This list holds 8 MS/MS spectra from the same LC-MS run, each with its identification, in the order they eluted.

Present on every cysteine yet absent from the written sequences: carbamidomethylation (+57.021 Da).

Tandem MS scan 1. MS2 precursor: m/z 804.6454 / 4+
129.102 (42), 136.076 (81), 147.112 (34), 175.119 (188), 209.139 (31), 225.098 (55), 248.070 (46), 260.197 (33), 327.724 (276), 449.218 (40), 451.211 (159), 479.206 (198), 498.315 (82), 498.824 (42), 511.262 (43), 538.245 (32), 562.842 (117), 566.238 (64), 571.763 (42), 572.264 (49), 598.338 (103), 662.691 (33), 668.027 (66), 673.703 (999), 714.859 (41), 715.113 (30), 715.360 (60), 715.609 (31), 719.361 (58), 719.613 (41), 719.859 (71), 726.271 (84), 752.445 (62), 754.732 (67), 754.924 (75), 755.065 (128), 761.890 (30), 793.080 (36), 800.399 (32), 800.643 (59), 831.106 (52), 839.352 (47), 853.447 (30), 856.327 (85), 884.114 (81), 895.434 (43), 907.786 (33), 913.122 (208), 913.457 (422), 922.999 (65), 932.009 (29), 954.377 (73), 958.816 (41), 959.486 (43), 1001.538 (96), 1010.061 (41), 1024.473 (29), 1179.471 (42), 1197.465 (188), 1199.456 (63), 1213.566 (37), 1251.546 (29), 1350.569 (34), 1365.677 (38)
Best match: (pyro)-QMVHSCLDQDPEQRPTADELLDRPLLR
Posterior probability: 0.99
Could also be: -
Molecular formula: C135H219N41O46S2
Share of listed intensity explained: 73%
Backbone bonds with an ion: 12 of 26
Ions assigned: y1 at 175.119, int. HS at 225.098, int. SC at 248.070, y5^2+ at 327.724, a4 at 451.211, b4 at 479.206, int. PEQR at 511.262, a5 at 538.245, y9^2+ at 562.842, b5 at 566.238, y15^3+ at 598.338, y17^3+ at 673.703, y24^4+ at 719.361, y24^4+ iso1 at 719.613, y24^4+ iso2 at 719.859, b6 at 726.271, y6-NH3 at 752.445, y19^3+ at 754.732, y13^2+ at 754.924, y19^3+ iso1 at 755.065, y20^3+ at 793.080, b7 at 839.352, y22^3+ at 884.114, y23^3+ at 913.122, y23^3+ iso1 at 913.457, b8 at 954.377, y24^3+ at 958.816, y17-NH3^2+ at 1001.538, y17^2+ at 1010.061, b10 at 1197.465

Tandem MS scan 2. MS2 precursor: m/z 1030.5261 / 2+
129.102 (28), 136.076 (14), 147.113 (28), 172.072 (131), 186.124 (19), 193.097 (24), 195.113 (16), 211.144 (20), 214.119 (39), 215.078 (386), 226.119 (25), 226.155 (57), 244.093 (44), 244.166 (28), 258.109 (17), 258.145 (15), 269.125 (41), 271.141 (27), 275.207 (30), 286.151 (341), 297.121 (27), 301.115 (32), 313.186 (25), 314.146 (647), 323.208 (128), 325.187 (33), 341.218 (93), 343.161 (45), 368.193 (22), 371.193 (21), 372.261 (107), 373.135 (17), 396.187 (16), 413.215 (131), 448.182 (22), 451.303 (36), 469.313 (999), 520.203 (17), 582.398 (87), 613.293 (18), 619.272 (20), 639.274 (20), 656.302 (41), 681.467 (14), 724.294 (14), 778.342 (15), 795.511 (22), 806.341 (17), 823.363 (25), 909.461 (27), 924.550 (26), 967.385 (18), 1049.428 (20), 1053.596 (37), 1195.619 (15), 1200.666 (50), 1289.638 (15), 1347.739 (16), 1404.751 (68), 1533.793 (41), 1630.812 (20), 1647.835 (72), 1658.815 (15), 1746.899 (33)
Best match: (carb)-GNVVNEGFFEENVLPPKK
Posterior probability: 0.99
Could also be: -
Molecular formula: C93H142N24O29
Share of listed intensity explained: 84%
Backbone bonds with an ion: 16 of 17
Ions assigned: y1-H2O at 129.102, y1 at 147.113, int. NV-CO at 186.124, int. PP at 195.113, int. LP at 211.144, int. NV at 214.119, b2 at 215.078, int. PK at 226.155, int. NE at 244.093, y2 at 275.207, a3 at 286.151, b3-NH3 at 297.121, int. NEG at 301.115, int. NVV at 313.186, b3 at 314.146, int. PPK at 323.208, int. VNE at 343.161, y3 at 372.261, int. EEN at 373.135, b4-NH3 at 396.187, b4 at 413.215, int. NEGF at 448.182, y4-H2O at 451.303, y4 at 469.313, int. FEEN at 520.203, y5 at 582.398, b6-NH3 at 639.274, b6 at 656.302, y6 at 681.467, y7 at 795.511, y8 at 924.550, y9 at 1053.596, y10 at 1200.666, y11 at 1347.739, y12 at 1404.751, y13 at 1533.793, y14-NH3 at 1630.812, y14 at 1647.835, y15 at 1746.899

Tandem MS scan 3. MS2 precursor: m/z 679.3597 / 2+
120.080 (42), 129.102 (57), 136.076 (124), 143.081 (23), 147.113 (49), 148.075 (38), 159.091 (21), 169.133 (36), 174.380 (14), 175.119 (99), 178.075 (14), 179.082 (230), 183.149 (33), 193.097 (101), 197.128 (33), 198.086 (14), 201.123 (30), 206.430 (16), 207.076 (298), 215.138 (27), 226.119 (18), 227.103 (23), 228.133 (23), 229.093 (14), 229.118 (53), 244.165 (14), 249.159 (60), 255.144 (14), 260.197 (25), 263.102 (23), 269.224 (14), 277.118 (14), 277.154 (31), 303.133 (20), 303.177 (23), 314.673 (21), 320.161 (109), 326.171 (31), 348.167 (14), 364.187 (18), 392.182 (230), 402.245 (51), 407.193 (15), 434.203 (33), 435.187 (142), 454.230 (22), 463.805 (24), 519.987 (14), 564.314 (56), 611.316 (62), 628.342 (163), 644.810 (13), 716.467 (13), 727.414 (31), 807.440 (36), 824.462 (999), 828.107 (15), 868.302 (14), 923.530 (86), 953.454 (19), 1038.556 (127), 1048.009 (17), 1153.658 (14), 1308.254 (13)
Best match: (carb)-YIDVPVPEVQR
Posterior probability: 0.99
Could also be: -
Molecular formula: C61H96N16O19
Share of listed intensity explained: 70%
Backbone bonds with an ion: 9 of 10
Ions assigned: Y immonium at 136.076, int. VP-CO at 169.133, y1 at 175.119, a1 at 179.082, int. VP at 197.128, int. ID-CO at 201.123, b1 at 207.076, int. PE at 227.103, int. VQ at 228.133, int. ID at 229.118, y2 at 303.177, y5^2+ at 314.673, b2 at 320.161, int. VPE at 326.171, y3 at 402.245, a3 at 407.193, b3 at 435.187, int. PEVQ at 454.230, y5-NH3 at 611.316, y5 at 628.342, y6 at 727.414, y7-NH3 at 807.440, y7 at 824.462, y8 at 923.530, y9 at 1038.556

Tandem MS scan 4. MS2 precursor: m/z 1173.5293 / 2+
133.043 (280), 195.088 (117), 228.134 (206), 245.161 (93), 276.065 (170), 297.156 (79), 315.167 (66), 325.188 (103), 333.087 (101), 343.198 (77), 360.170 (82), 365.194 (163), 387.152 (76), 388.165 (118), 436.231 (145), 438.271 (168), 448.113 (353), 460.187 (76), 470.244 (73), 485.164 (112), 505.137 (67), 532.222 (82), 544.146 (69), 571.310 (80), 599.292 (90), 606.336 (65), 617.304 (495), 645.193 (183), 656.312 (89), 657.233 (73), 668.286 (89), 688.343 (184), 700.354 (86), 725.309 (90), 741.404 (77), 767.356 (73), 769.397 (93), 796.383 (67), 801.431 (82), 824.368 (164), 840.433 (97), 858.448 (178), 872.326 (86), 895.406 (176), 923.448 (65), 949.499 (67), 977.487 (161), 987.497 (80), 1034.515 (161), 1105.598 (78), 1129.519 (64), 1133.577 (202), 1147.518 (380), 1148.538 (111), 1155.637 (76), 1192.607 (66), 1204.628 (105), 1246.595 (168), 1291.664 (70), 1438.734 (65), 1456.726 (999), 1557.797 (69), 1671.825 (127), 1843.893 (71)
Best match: GGICN(deam)GDGGTPLVCEGLAHGVASF
Posterior probability: 0.99
Could also be: -
Molecular formula: C98H152N28O35S2
Share of listed intensity explained: 60%
Backbone bonds with an ion: 13 of 23
Ions assigned: C(cam) immonium at 133.043, int. HG at 195.088, b3 at 228.134, int. CN(deam) at 276.065, int. GVAS at 315.167, int. CN(deam)G at 333.087, a4 at 360.170, int. AHGV at 365.194, b4 at 388.165, int. CN(deam)GD at 448.113, int. CEGL at 460.187, int. PLVC at 470.244, y6-H2O at 599.292, y6 at 617.304, int. PLVCEG at 656.312, b7-H2O at 657.233, y7 at 688.343, y8 at 801.431, y9-H2O at 840.433, y9 at 858.448, b10-H2O at 872.326, y10 at 987.497, y11-H2O at 1129.519, y11 at 1147.518, y12 at 1246.595, y14-H2O at 1438.734, y14 at 1456.726, y15 at 1557.797, y17 at 1671.825, y19 at 1843.893

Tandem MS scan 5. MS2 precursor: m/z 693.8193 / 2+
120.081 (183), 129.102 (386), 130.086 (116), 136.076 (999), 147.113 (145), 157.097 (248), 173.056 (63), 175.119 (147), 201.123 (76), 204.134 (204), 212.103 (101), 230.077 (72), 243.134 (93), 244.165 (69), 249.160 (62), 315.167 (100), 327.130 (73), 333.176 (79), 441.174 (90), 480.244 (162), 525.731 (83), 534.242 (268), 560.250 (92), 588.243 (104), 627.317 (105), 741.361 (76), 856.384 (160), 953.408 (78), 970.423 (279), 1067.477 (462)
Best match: (carb)-LYPNDNFFEGK
Posterior probability: 0.99
Could also be: -
Molecular formula: C64H87N15O20
Share of listed intensity explained: 88%
Backbone bonds with an ion: 10 of 10
Ions assigned: F immonium at 120.081, a1 at 129.102, y1-NH3 at 130.086, Y immonium at 136.076, y1 at 147.113, b1 at 157.097, y2 at 204.134, int. PN at 212.103, int. ND at 230.077, y3-H2O at 315.167, int. PND at 327.130, y3 at 333.176, int. PNDN at 441.174, y4 at 480.244, y9-NH3^2+ at 525.731, y9^2+ at 534.242, int. PNDNF at 588.243, y5 at 627.317, y6 at 741.361, y7 at 856.384, y8-NH3 at 953.408, y8 at 970.423, y9 at 1067.477

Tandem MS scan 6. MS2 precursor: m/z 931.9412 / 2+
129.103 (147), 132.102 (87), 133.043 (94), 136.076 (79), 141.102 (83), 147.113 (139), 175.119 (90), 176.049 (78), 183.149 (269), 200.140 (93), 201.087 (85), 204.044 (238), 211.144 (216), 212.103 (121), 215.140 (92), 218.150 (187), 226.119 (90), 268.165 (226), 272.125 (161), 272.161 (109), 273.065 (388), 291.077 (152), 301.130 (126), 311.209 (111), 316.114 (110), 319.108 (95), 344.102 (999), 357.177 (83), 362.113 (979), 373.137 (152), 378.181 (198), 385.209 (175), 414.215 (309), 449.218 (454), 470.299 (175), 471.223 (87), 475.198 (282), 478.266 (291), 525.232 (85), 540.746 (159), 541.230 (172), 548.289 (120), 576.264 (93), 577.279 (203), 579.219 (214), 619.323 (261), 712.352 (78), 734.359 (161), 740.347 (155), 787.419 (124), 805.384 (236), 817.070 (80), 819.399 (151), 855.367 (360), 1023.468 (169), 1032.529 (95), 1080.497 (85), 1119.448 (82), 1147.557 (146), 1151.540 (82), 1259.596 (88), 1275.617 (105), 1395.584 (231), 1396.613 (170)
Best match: (carb)-CSALLQDNIADAVACAK
Posterior probability: 0.99
Could also be: -
Molecular formula: C75H127N23O28S2
Share of listed intensity explained: 47%
Backbone bonds with an ion: 12 of 16
Ions assigned: y1-H2O at 129.103, C(cam) immonium at 133.043, y1 at 147.113, a1 at 176.049, y2-H2O at 200.140, b1 at 204.044, y2 at 218.150, int. SAL at 272.161, b2-H2O at 273.065, b2 at 291.077, b3-H2O at 344.102, int. LQD at 357.177, b3 at 362.113, y3 at 378.181, y4 at 449.218, int. LQDN at 471.223, b4 at 475.198, y5 at 548.289, y6 at 619.323, y7 at 734.359, y8 at 805.384

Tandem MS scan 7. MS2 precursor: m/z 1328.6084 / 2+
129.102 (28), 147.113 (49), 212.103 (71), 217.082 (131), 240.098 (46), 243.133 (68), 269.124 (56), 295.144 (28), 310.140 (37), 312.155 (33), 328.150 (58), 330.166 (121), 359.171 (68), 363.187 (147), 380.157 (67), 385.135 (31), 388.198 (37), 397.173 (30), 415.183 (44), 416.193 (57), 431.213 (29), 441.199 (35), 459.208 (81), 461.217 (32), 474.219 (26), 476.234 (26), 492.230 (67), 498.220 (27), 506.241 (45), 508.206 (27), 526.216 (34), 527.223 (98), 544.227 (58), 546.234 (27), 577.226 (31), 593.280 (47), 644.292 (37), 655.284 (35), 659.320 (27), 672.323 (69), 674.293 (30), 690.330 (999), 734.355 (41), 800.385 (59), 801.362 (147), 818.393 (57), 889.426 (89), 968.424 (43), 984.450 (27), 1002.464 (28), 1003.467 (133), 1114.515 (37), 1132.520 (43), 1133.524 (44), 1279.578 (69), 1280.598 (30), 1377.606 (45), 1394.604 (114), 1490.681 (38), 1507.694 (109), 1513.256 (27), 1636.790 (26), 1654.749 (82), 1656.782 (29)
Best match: TDLEQGPNFFLDFENAQPTESEK
Posterior probability: 0.99
Could also be: -
Molecular formula: C117H170N28O43
Share of listed intensity explained: 79%
Backbone bonds with an ion: 17 of 22
Ions assigned: y1-H2O at 129.102, y1 at 147.113, int. PN at 212.103, b2 at 217.082, int. LE at 243.133, int. GPN at 269.124, int. FF at 295.144, int. PTE-H2O at 310.140, b3-H2O at 312.155, int. PTE at 328.150, b3 at 330.166, int. PNF at 359.171, y3 at 363.187, int. PTES at 415.183, int. GPNF at 416.193, a4 at 431.213, b4-H2O at 441.199, b4 at 459.208, y4-H2O at 474.219, y4 at 492.230, int. PNFF at 506.241, int. PTESE at 544.227, y5 at 593.280, b6 at 644.292, y6-H2O at 672.323, y6 at 690.330, int. PNFFLD at 734.355, y7-H2O at 800.385, y7-NH3 at 801.362, y7 at 818.393, y8 at 889.426, b9-H2O at 984.450, y9 at 1003.467, y10 at 1132.520, y10 iso1 at 1133.524, y11 at 1279.578, y12 at 1394.604, y13 at 1507.694, y14 at 1654.749

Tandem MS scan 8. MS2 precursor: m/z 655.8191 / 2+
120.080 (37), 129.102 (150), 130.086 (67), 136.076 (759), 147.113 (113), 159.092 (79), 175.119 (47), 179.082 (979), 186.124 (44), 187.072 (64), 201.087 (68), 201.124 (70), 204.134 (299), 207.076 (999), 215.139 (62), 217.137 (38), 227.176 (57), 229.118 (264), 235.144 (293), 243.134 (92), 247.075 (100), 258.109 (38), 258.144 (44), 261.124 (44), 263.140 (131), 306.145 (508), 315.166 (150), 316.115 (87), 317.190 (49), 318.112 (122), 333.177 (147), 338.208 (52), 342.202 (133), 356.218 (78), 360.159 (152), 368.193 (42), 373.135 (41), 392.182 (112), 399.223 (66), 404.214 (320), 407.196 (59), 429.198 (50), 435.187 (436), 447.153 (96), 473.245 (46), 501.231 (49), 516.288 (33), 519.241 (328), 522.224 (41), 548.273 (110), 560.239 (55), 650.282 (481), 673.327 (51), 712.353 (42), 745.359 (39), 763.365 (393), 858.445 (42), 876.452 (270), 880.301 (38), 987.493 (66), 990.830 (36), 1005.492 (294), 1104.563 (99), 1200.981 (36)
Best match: (carb)-YVELLMDAEGK
Posterior probability: 0.99
Could also be: -
Molecular formula: C57H91N13O20S
Share of listed intensity explained: 86%
Backbone bonds with an ion: 10 of 10
Ions assigned: y1-H2O at 129.102, y1-NH3 at 130.086, Y immonium at 136.076, y1 at 147.113, a1 at 179.082, y2-H2O at 186.124, int. DA at 187.072, int. AE at 201.087, int. VE-CO at 201.124, y2 at 204.134, b1 at 207.076, int. EL-CO at 215.139, int. LL at 227.176, int. VE at 229.118, int. EL at 243.134, int. MD at 247.075, int. AEG at 258.109, b2 at 306.145, y3-H2O at 315.166, int. DAE at 316.115, int. MDA at 318.112, y3 at 333.177, int. ELL-H2O at 338.208, int. VEL at 342.202, int. ELL at 356.218, int. LMD at 360.159, int. DAEG at 373.135, y4 at 404.214, a3 at 407.196, b3 at 435.187, int. MDAE at 447.153, int. LLMD at 473.245, y5-H2O at 501.231, y5 at 519.241, b4 at 548.273, y6 at 650.282, y7-H2O at 745.359, y7 at 763.365, y8-H2O at 858.445, y8 at 876.452, y9 at 1005.492, y10 at 1104.563

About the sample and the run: The sample derives from Homo sapiens. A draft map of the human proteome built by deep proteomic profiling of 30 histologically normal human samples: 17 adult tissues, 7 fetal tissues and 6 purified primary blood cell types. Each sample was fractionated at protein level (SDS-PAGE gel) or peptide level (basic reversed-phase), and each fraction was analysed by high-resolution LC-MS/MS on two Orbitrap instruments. MS2 fragmentation method: HCD.